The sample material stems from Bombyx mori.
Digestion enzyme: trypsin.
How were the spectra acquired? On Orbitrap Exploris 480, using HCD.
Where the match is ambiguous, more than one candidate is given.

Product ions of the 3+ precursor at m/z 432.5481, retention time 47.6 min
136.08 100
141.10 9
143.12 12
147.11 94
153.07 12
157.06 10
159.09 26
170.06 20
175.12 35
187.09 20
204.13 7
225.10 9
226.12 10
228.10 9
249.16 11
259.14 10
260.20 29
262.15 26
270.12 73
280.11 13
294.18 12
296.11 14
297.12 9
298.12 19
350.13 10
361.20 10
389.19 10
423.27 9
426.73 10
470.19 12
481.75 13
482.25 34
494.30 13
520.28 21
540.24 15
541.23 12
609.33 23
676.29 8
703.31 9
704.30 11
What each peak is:
ion	m/z
y1 +K	147.11
y2 +L	260.20
y4 +AY	494.30
y5 +D	609.33
y7 2+ +DK	426.73
y8-H2O 2+	481.75
y8-NH3 2+	482.25
b2-H2O	298.12
internal-DAY	350.13
imm. Y	136.08
imm. W	159.09
Peptide call: EWQDKDAYLK
Reliability: very high
Modified residues: none | Cleavages seen: 5 of 9 | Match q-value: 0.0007